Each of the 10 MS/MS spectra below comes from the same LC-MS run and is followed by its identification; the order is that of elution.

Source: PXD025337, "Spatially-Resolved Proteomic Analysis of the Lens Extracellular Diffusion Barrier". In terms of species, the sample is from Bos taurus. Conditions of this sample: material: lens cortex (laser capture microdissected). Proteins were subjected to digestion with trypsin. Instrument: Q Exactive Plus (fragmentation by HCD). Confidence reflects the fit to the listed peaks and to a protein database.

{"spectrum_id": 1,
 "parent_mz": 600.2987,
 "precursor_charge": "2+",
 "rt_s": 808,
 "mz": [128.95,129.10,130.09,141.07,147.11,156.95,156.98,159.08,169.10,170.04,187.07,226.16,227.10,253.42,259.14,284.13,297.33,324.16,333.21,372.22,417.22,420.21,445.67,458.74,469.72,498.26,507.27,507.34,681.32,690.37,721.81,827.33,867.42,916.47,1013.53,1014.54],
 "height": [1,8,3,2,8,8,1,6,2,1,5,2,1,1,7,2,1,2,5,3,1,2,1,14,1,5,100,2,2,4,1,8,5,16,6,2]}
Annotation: y10++ 507.27, y9 916.47, y9++ 458.74, y1-H2O 129.10, y1 147.11, a2 159.08, y10 1013.53, y10-H2O++ 498.26, y3 333.21, b2 187.07, y7 690.37, y1-NH3 130.09, int. EPP 324.16, b3 284.13, int. EP 227.10
Candidate peptides:
1) GEPPEGKGDSVK 0.90
PTMs: none
Elemental formula: C50H82N14O20
Calculated mass: 1198.5830 Da
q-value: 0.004
Protein: Filensin (BFSP1, Q06002)
Location: 545-556
Organism: Bos taurus

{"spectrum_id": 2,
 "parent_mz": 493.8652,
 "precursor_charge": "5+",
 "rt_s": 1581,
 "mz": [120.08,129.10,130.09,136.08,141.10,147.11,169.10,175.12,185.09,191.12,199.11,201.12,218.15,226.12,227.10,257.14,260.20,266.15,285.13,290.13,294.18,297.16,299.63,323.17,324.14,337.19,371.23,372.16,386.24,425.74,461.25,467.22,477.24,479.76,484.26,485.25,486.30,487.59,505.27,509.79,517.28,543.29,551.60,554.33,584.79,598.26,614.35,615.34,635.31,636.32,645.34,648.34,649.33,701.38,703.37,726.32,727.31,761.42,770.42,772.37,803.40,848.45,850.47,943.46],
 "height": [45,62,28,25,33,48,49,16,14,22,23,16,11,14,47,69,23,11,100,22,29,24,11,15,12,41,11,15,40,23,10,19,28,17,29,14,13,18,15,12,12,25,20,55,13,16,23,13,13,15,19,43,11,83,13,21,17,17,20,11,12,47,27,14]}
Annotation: y1-H2O 129.10, y6 554.33, y1 147.11, int. PAPA 337.19, y4 386.24, y1-NH3 130.09, b6 477.24, y9 850.47, int. PAQ 297.16, y9++ 425.74, b8 645.34, int. PAPGSG 467.22, y2-NH3 201.12, int. PAPAPA 505.27, b4 323.17, b12 943.46, b3 226.12, int. PPPGPA 517.28, y11++ 509.79, y2 218.15, int. PAP 266.15
Candidate peptides:
1) AGPPPGPAPGSGPAPAPAPAPAQPAPAAK 0.90
PTMs: none
Elemental formula: C112H173N31O32
Calculated mass: 2464.2863 Da
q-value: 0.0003
Protein: Beta-crystallin B1 (CRYBB1, P07318)
Location: 24-52
Organism: Bos taurus

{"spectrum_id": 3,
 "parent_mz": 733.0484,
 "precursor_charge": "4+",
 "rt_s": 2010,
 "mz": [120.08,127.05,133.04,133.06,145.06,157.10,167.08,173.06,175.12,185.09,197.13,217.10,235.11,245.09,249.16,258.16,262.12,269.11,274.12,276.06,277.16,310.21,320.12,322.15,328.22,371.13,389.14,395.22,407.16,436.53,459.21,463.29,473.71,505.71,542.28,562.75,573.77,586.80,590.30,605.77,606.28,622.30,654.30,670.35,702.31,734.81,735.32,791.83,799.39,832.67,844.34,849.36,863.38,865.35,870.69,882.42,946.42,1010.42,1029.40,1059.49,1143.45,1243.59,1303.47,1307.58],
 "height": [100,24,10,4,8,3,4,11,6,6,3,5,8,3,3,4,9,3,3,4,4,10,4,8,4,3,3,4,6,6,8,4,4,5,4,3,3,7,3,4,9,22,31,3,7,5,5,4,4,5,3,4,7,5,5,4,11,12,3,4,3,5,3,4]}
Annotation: imm. F 120.08, y10++ 654.30, y10-CH4SO++ 622.30, y7 1010.42, b2 173.06, y7-CH4SO 946.42, imm. C(cam) 133.04, y4 606.28, int. FN 262.12, y3 459.21, a2 145.06, y2 322.15, y6 863.38, int. PSIM[Oxidation]EQ 702.31, y10+++ 436.53, y1 175.12, int. PS 185.09, y20+++ 832.67, y21+++ 870.69, y10-CH4SO 1243.59, y7++ 505.71, b3 320.12, int. PS-H2O 167.08, y2-CH4SO 258.16, y12++ 791.83, y7-CH4SO++ 473.71, y4-CH4SO 542.28, y9++ 605.77, y10 1307.58, int. DC[Carbamidomethyl] 276.06, y3-CH4SO 395.22, int. MH 269.11, y5-CH4SO 670.35, int. PS-CO 157.10, y9-CH4SO++ 573.77
Candidate peptides:
1) GDFNGQMHETTEDC[Carbamidomethyl]PSIM[Oxidation]EQFHM[Oxidation]R 0.99
PTMs: carbamidomethylation on C14, oxidation on M18 and oxidation on M23
Elemental formula: C119H177N35O44S4
Calculated mass: 2928.1571 Da
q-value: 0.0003
Protein: Gamma-crystallin S (CRYGS, P06504)
Location: 102-125
Organism: Bos taurus

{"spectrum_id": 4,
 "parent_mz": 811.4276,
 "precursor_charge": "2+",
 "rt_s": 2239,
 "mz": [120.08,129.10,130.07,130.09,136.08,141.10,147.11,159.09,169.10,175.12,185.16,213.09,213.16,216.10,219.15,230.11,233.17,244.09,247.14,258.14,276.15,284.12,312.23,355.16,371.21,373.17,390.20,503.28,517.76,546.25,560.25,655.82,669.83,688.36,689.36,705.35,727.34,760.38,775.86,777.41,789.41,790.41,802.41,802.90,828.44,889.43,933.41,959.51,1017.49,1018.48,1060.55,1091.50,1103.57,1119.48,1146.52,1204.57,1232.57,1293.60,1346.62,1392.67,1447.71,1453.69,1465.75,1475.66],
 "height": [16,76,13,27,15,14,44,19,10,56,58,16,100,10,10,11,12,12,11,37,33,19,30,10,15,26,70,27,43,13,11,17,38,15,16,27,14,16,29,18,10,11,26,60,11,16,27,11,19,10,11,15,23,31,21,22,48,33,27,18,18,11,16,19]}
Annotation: b2 213.16, a2 185.16, y1 175.12, y8++ 517.76, y10-NH3 1293.60, b3 312.23, y11++ 705.35, y9-NH3 1146.52, y8-NH3 1017.49, y11-NH3 1392.67, y6 777.41, y10++ 655.82, imm. F 120.08, y7-NH3 889.43, y6-NH3 760.38, y3-NH3 371.21
Candidate peptides:
1) LVVFEQENFQGRR 0.90
PTMs: none
Elemental formula: C72H112N22O21
Calculated mass: 1620.8372 Da
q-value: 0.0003
Protein: Beta-crystallin B1 (CRYBB1, P07318)
Location: 62-74
Organism: Bos taurus

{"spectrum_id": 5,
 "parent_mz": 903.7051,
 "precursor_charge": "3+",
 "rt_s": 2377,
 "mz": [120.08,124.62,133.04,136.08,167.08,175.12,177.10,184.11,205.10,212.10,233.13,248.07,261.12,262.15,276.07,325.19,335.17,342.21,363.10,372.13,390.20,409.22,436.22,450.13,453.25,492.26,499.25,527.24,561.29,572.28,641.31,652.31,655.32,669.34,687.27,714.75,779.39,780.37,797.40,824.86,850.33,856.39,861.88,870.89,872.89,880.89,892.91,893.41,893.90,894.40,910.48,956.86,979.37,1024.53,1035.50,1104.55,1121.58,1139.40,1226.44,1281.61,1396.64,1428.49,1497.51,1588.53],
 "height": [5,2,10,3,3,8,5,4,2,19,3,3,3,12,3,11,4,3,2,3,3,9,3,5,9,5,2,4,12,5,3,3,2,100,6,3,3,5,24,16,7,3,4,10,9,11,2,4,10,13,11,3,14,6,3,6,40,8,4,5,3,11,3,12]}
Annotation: y5 669.34, y9 1121.58, y6 797.40, int. PN 212.10, b8 979.37, y2 262.15, y9++ 561.29, b13 1588.53, b12 1428.49, int. PNL 325.19, y7 910.48, imm. C(cam) 133.04, y3 409.22, int. PNLQ 453.25, b9 1139.40, y1 175.12, b7 850.33, y8 1024.53, b6 687.27, y9-NH3 1104.55, y6-NH3 780.37, imm. F 120.08, y10 1281.61, y4 572.28, a2 177.10, int. C[Carbamidomethyl]SSD 450.13, y5++ 335.17, b5 527.24, int. PN-CO 184.11, b10 1226.44, int. C[Carbamidomethyl]PN 372.13, y5-NH3 652.31, y6-H2O++ 390.20, b16++ 956.86, imm. Y 136.08, y6-H2O 779.39, b12++ 714.75, y10++ 641.31, int. C[Carbamidomethyl]S 248.07, int. PY-CO 233.13, int. PY 261.12, int. DC[Carbamidomethyl] 276.07, y11 1396.64, int. SDC[Carbamidomethyl] 363.10, a5 499.25, b2 205.10
Candidate peptides:
1) GFQGHC[Carbamidomethyl]YEC[Carbamidomethyl]SSDC[Carbamidomethyl]PNLQPYFSR 0.99
PTMs: carbamidomethylation on C6, carbamidomethylation on C9 and carbamidomethylation on C13
Elemental formula: C115H161N33O38S3
Calculated mass: 2708.0842 Da
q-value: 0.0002
Protein: Gamma-crystallin B (CRYGB, P02526)
Location: 11-32
Organism: Bos taurus

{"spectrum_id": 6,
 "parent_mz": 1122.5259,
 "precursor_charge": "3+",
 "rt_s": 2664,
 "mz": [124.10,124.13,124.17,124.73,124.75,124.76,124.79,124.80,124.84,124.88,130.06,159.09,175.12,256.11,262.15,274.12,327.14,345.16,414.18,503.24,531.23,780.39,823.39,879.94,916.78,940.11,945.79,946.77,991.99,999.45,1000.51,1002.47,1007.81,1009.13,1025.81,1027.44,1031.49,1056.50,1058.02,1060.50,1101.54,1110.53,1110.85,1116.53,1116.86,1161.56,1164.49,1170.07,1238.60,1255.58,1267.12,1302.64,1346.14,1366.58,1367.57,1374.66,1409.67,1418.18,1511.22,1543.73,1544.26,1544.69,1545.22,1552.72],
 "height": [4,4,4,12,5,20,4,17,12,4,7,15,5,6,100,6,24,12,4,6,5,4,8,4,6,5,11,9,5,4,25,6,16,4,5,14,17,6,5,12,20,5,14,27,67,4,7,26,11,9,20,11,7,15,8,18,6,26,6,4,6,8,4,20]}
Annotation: y2 262.15, prec-NH3+++ 1116.86, prec-H2O+++ 1116.53, y20++ 1170.07, y26++ 1418.18, y17++ 1000.51, b3-H2O 327.14, y22++ 1267.12, y19++ 1101.54, b28++ 1552.72, y25++ 1374.66, y28+++ 1031.49, y27+++ 1007.81, imm. W 159.09, b10 1027.44, b3 345.16, y29+++ 1060.50, y23++ 1302.64, y21++ 1238.60, y11 1255.58, y14++ 823.39, b11 1164.49, y24++ 1346.14, y26-NH3++ 1409.67, y27++ 1511.22, b2-H2O 256.11, a4 503.24, b2 274.12, y1 175.12, y17-NH3++ 991.99, y18++ 1058.02, b4 531.23, y15++ 879.94, y20-NH3++ 1161.56
Candidate peptides:
1) WSAWSGSAGHHSDQLLSFRPVLC[Carbamidomethyl]ANHSDSR 0.99
PTMs: carbamidomethylation on C23
Elemental formula: C145H213N47O45S
Calculated mass: 3364.5544 Da
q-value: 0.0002
Protein: Beta-crystallin A2 (CRYBA2, P26444)
Location: 78-107
Organism: Bos taurus

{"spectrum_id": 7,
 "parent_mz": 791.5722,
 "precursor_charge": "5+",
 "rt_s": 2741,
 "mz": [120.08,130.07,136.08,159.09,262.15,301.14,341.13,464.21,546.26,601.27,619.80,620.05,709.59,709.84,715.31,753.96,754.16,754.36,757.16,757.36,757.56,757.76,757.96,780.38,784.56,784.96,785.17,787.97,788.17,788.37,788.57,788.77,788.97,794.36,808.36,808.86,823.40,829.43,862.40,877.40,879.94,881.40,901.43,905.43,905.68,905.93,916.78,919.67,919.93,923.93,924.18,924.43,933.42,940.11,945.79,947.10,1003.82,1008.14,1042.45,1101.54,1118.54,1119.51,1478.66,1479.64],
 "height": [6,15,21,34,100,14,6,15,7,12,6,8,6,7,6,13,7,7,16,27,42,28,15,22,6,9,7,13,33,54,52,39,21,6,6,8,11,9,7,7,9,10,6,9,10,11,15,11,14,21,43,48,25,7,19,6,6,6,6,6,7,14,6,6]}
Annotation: y2 262.15, prec-NH3^5 13C 788.37, prec-NH3^5 13C2 788.57, y33^5 13C2 757.56, prec-NH3^5 13C3 788.77, imm. W 159.09, prec-NH3^5 788.17, y33^5 13C3 757.76, y33^5 13C 757.36, b8 933.42, y20+++ 780.38, imm. Y 136.08, y26+++ 945.79, y33^5 757.16, y4 464.21, y25+++ 916.78, b9 1119.51, y5++ 301.14, prec-H2O^5 787.97, y5 601.27, y14++ 823.40, y15++ 879.94, a8 905.43, b15++ 13C 808.86, b30+++ 1118.54, b7 862.40, b15++ 808.36, y19++ 1101.54, y6 715.31, imm. F 120.08, b14 1478.66, y9-NH3 1042.45
Candidate peptides:
1) GDYPRWSAWSGSAGHHSDQLLSFRPVLC[Carbamidomethyl]ANHSDSR 0.90
PTMs: carbamidomethylation on C28
Elemental formula: C171H249N55O53S
Calculated mass: 3952.8200 Da
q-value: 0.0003
Protein: Beta-crystallin A2 (CRYBA2, P26444)
Location: 73-107
Organism: Bos taurus

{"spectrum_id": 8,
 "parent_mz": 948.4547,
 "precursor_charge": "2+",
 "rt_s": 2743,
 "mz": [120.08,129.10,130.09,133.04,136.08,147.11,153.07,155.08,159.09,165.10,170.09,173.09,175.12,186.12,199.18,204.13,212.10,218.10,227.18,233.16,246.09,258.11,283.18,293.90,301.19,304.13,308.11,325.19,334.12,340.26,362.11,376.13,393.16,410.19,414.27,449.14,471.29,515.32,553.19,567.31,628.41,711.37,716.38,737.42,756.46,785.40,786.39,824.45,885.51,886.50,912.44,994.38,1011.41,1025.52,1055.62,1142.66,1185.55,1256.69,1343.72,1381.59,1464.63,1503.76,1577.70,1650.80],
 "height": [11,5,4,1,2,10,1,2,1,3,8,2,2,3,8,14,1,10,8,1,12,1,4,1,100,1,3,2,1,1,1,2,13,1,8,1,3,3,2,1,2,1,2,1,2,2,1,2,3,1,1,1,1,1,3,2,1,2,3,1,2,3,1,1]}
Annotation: y3 301.19, y2 204.13, b3 393.16, b2 246.09, imm. F 120.08, a2 218.10, y1 147.11, y4 414.27, y1-H2O 129.10, y3-H2O 283.18, y1-NH3 130.09, y13 1343.72, y10 1055.62, y14 1503.76, y5 515.32, int. FC[Carbamidomethyl] 308.11, y8 885.51, y2-H2O 186.12, y6 628.41, int. PG 155.08, y11 1142.66, y12 1256.69, y7 756.46, b3-NH3 376.13, b13-H2O 1464.63, b4 553.19, imm. C(cam) 133.04, b14-H2O 1577.70, b9-NH3 994.38, int. EQ 258.11, y15 1650.80, int. C[Carbamidomethyl]SNS 449.14, b12 1381.59, int. C[Carbamidomethyl]SN 362.11, b9 1011.41
Candidate peptides:
1) NMFC[Carbamidomethyl]SNSGIEQLTIPGK 0.99
PTMs: carbamidomethylation on C4
Elemental formula: C80H130N22O27S2
Calculated mass: 1894.8917 Da
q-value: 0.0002
Protein: Lengsin (LGSN, F1MZE0)
Location: 391-407
Organism: Bos taurus

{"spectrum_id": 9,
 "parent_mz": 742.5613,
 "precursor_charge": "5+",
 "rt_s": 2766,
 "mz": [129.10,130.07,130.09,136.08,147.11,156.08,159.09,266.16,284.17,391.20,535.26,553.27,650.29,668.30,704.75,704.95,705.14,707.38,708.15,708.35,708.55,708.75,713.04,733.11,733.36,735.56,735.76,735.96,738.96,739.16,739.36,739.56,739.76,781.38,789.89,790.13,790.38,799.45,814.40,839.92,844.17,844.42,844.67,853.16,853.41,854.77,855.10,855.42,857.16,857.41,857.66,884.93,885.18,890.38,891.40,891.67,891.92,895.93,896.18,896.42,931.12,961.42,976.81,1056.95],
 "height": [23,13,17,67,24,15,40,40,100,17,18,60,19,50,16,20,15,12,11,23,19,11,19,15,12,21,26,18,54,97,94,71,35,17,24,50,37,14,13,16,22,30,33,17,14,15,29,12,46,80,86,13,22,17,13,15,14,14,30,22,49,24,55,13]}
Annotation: y2 284.17, prec-NH3^5 739.16, prec-NH3^5 13C 739.36, prec-NH3^5 13C2 739.56, imm. Y 136.08, y5 553.27, b25+++ 976.81, prec-H2O^5 738.96, y6 668.30, b24+++ 931.12, y2-H2O 266.16, imm. W 159.09, prec-NH3^5 13C3 739.76, y23+++ 13C 855.10, b8 961.42, y1 147.11, y1-H2O 129.10, y30^5 13C 708.35, y19+++ 713.04, y30^5 13C2 708.55, y6-H2O 650.29, y5-H2O 535.26, b7 890.38, y7 781.38, y7++ 391.20, y1-NH3 130.09, y23+++ 854.77, y14++ 799.45, y30^5 13C3 708.75, y30^5 708.15
Candidate peptides:
1) GDYPRWDAWSNSHHSDSLLSLRPLHIDGPDHK 0.90
PTMs: none
Elemental formula: C164H238N50O50
Calculated mass: 3707.7618 Da
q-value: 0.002
Protein: Beta-crystallin B3 (CRYBB3, P19141)
Location: 84-115
Organism: Bos taurus

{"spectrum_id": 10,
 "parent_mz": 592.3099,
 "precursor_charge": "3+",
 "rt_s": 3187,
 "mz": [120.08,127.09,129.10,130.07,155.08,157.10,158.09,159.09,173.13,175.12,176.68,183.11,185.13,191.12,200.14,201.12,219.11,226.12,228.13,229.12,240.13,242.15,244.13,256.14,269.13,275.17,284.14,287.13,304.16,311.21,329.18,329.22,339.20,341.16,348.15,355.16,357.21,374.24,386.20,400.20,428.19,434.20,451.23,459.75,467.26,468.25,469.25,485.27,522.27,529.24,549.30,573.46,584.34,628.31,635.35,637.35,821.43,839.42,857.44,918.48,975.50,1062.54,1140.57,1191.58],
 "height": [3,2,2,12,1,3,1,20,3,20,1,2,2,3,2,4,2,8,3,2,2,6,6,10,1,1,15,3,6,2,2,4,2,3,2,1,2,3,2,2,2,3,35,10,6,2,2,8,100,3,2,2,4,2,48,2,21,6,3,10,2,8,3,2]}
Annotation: y4 522.27, y5 635.35, y3 451.23, y6 821.43, imm. W 159.09, y1 175.12, int. PW 284.14, y7 918.48, int. PW-CO 256.14, y7++ 459.75, y9 1062.54, b5 485.27, y3++ 226.12, b3 244.13, int. IQ 242.15, y2 304.16, b5-H2O 467.26, b9-H2O 839.42, b6 584.34, a4 329.22, int. SI 201.12, int. AF-CO 191.12, imm. F 120.08, b11 1140.57, b9 857.44, y2-NH3 287.13, int. SI-CO 173.13, int. GPW 341.16, int. QV 228.13, y3-NH3 434.20, b2 157.10, int. LA 185.13, int. SI-H2O 183.11, y10 1191.58, int. AFE 348.15, b4-H2O 339.20, y8 975.50, int. SIQ 329.18, b4 357.21, int. GSIQ 386.20, a2 129.10, int. QV-CO 200.14, int. VE 229.12, int. AF 219.11, int. GP-CO 127.09, int. SGPW 428.19, y1-NH3 158.09, int. GP 155.08
Candidate peptides:
1) VGSIQVESGPWLAFER 0.99
PTMs: none
Elemental formula: C81H123N21O24
Calculated mass: 1773.9050 Da
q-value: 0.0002
Protein: Beta-crystallin B3 (CRYBB3, P19141)
Location: 56-71
Organism: Bos taurus